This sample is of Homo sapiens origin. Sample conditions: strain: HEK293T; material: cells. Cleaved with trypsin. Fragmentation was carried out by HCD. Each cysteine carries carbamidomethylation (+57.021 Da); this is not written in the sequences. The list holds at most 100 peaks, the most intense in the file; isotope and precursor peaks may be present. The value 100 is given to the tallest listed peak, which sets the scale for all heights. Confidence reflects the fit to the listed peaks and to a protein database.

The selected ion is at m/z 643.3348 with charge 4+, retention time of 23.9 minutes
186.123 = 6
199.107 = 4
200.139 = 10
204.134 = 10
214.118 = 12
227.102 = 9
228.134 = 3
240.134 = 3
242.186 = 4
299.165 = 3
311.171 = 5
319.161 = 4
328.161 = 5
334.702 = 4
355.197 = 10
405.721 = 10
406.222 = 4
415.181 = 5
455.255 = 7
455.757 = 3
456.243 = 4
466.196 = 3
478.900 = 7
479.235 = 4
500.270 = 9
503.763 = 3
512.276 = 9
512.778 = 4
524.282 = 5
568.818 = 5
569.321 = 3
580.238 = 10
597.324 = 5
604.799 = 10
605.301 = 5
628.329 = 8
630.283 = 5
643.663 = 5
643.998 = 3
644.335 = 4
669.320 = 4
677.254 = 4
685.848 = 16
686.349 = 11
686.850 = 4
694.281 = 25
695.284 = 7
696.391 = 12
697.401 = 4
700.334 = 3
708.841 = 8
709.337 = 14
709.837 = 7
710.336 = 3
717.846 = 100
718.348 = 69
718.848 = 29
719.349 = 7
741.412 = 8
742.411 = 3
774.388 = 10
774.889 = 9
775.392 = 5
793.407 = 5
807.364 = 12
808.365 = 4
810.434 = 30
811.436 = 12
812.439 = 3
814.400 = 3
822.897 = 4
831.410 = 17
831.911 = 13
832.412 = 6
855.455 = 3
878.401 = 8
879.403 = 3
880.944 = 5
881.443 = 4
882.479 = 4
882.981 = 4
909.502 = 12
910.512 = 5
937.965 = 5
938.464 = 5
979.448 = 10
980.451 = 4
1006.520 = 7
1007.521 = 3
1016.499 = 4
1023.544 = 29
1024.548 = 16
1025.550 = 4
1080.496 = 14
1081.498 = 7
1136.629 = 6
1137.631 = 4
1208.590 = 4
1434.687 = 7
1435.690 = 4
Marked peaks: y2 at 204.134, y3 at 319.161, y4 at 466.196, y5 at 580.238, y6 at 694.281, y7 at 807.364, y8 at 878.401, y9 at 979.448, y10 at 1080.496, y11 at 1208.590, y11++ at 604.799, y12++ at 669.320, y13 at 1434.687, y13++ at 717.846, y13+++ at 478.900, y14++ at 774.388, y15++ at 831.410, y16++ at 880.944, y17++ at 937.965, b2 at 242.186, b4 at 500.270, b5 at 597.324, b5++ at 299.165, b6 at 696.391, b7 at 810.434, b7++ at 405.721, b8 at 909.502, b8++ at 455.255, b9 at 1023.544, b9++ at 512.276, b10 at 1136.629, b10++ at 568.818, b16++ at 882.479, y2-H2O at 186.123, y6-CH4SO at 630.283, y6-NH3 at 677.254, y8-CH4SO at 814.400, y10-CH4SO at 1016.499, y13-CH4SO++ at 685.848, y13-H2O++ at 708.841, y13-NH3++ at 709.337, y15-NH3++ at 822.897, b7-NH3 at 793.407, b9-NH3 at 1006.520, b9-NH3++ at 503.763, EP-CO internal at 199.107, NI-CO internal at 200.139, VN internal at 214.118, EP internal at 227.102, NI internal at 228.134, PVN internal at 311.171, NVN internal at 328.161, PEK internal at 355.197, PEKT internal at 456.243, PVNVN internal at 524.282, PEKTTA internal at 628.329, b7++ M+1 at 406.222, b8++ M+1 at 455.757, y13+++ M+1 at 479.235, b9++ M+1 at 512.778, b10++ M+1 at 569.321, y11++ M+1 at 605.301, y13-CH4SO++ M+1 at 686.349, y13-CH4SO++ M+2 at 686.850, y6 M+1 at 695.284, b6 M+1 at 697.401, y13-NH3++ M+1 at 709.837, y13-NH3++ M+2 at 710.336, y13++ M+1 at 718.348, y13++ M+2 at 718.848, y13++ M+3 at 719.349, y14++ M+1 at 774.889, y14++ M+2 at 775.392, y7 M+1 at 808.365, b7 M+1 at 811.436, b7 M+2 at 812.439, y15++ M+1 at 831.911, y15++ M+2 at 832.412, y8 M+1 at 879.403, y16++ M+1 at 881.443, b16++ M+1 at 882.981, b8 M+1 at 910.512, y17++ M+1 at 938.464, y9 M+1 at 980.451, b9-NH3 M+1 at 1007.521, b9 M+1 at 1024.548, b9 M+2 at 1025.550, y10 M+1 at 1081.498, b10 M+1 at 1137.631, y13 M+1 at 1435.690
Proposed peptide: IKEEPVNVNIPEKTTALNNM[Oxidation]DGK (prob. 99%)
Modified residues: oxidation on M20; Elemental formula: C109H184N30O39S; Matched intensity: 95%; Bonds covered: 19 of 22; Protein: Lysine-specific demethylase RSBN1L (RSBN1L, Q6PCB5); Position in protein: 762-784; Organism: Homo sapiens; Precursor neutral mass: 2569.310 Da; Residues whose order the peaks leave open: I1-K2, G22-K23